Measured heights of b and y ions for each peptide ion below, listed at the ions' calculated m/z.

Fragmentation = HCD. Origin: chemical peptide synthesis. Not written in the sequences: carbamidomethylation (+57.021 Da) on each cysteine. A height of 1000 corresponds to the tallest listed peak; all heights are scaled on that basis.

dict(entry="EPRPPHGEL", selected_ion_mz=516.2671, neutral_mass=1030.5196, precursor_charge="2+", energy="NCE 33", data=[(132.102, 264, "y1"), (318.166, 150, "y3"), (357.688, 247, "b6(2+)"), (383.204, 106, "b3"), (386.198, 637, "b7(2+)"), (450.720, 682, "b8(2+)"), (451.746, 1000, "y8(2+)"), (480.257, 125, "b4"), (649.330, 558, "y6"), (714.368, 269, "b6")])

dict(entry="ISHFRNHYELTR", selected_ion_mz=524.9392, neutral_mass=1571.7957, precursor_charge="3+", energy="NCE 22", data=[(175.119, 109, "y1"), (201.123, 224, "b2"), (321.180, 60, "b5(2+)"), (338.182, 217, "b3"), (341.182, 165, "y5(2+)"), (389.251, 121, "y3"), (409.711, 99, "y6(2+)"), (446.730, 739, "b7(2+)"), (466.733, 63, "y7(2+)"), (485.251, 58, "b4"), (518.293, 458, "y4"), (528.262, 778, "b8(2+)"), (544.783, 219, "y8(2+)"), (592.783, 174, "b9(2+)"), (618.318, 1000, "y9(2+)"), (641.352, 57, "b5"), (649.325, 72, "b10(2+)"), (681.357, 424, "y5"), (686.847, 949, "y10(2+)"), (699.849, 92, "b11(2+)"), (730.363, 778, "y11(2+)"), (892.454, 81, "b7")])

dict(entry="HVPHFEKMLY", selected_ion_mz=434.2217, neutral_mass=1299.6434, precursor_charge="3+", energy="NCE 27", data=[(182.081, 1000, "y1"), (236.127, 354, "b4(2+)"), (237.135, 513, "b2"), (295.165, 96, "y2"), (309.661, 54, "b5(2+)"), (374.182, 85, "b6(2+)"), (415.709, 53, "y6(2+)"), (438.230, 245, "b7(2+)"), (471.246, 215, "b4"), (484.239, 54, "y7(2+)"), (503.750, 204, "b8(2+)"), (532.765, 110, "y8(2+)"), (554.301, 64, "y4"), (560.292, 211, "b9(2+)"), (582.299, 95, "y9(2+)"), (618.315, 25, "b5"), (683.343, 72, "y5"), (747.357, 50, "b6"), (830.412, 90, "y6")])

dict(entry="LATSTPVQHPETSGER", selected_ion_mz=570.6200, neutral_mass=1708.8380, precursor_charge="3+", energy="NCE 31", data=[(175.119, 37, "y1"), (181.095, 6, "y3(2+)"), (185.128, 273, "b2"), (286.176, 59, "b3"), (361.183, 9, "y3"), (388.183, 84, "y7(2+)"), (448.215, 25, "y4"), (456.712, 70, "y8(2+)"), (468.251, 5, "b9(2+)"), (520.741, 46, "y9(2+)"), (549.263, 60, "y5"), (570.276, 80, "y10(2+)"), (571.309, 396, "b6"), (618.802, 1000, "y11(2+)"), (669.326, 278, "y12(2+)"), (678.305, 32, "y6"), (703.849, 20, "b14(2+)"), (712.842, 190, "y13(2+)"), (763.366, 438, "y14(2+)"), (768.370, 35, "b15(2+)"), (775.358, 583, "y7"), (798.884, 138, "y15(2+)"), (912.417, 243, "y8"), (1040.476, 87, "y9"), (1139.544, 21, "y10"), (1236.597, 74, "y11")])

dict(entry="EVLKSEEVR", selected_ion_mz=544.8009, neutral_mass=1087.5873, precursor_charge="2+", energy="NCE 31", data=[(175.119, 101, "y1"), (229.118, 318, "b2"), (274.187, 328, "y2"), (342.202, 41, "b3"), (374.203, 196, "y6(2+)"), (403.230, 70, "y3"), (430.745, 282, "y7(2+)"), (470.297, 7, "b4"), (480.280, 91, "y8(2+)"), (532.273, 145, "y4"), (557.329, 10, "b5"), (619.305, 1000, "y5"), (686.372, 29, "b6"), (747.400, 565, "y6"), (815.415, 49, "b7"), (860.484, 469, "y7")])

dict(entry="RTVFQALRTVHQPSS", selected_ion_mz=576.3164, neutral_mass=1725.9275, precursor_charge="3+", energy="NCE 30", data=[(106.050, 19, "y1"), (193.082, 66, "y2"), (290.135, 514, "y3"), (418.193, 30, "y4"), (456.238, 8, "y8(2+)"), (486.791, 15, "b8(2+)"), (537.314, 11, "b9(2+)"), (586.849, 63, "b10(2+)"), (632.352, 13, "b5"), (655.378, 553, "b11(2+)"), (703.389, 9, "b6"), (719.407, 1000, "b12(2+)")])

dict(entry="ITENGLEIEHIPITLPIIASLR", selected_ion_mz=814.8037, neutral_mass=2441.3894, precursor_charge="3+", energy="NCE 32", data=[(175.119, 43, "y1"), (215.139, 165, "b2"), (288.203, 18, "y2"), (375.235, 24, "y3"), (385.250, 115, "y7(2+)"), (441.792, 13, "y8(2+)"), (446.272, 63, "y4"), (458.225, 57, "b4"), (515.246, 19, "b5"), (559.356, 124, "y5"), (568.783, 47, "b10(2+)"), (597.384, 40, "y11(2+)"), (625.325, 22, "b11(2+)"), (672.440, 66, "y6"), (673.851, 24, "b12(2+)"), (757.373, 19, "b7"), (769.493, 719, "y7"), (882.577, 71, "y8"), (908.041, 20, "y16(2+)"), (983.625, 206, "y9"), (993.093, 49, "y18(2+)"), (999.499, 25, "b9"), (1050.115, 43, "y19(2+)"), (1096.709, 41, "y10"), (1114.636, 112, "y20(2+)"), (1136.558, 154, "b10"), (1193.762, 1000, "y11"), (1249.642, 92, "b11"), (1306.846, 54, "y12"), (1443.905, 37, "y13"), (1560.827, 12, "b14"), (1572.947, 23, "y14")])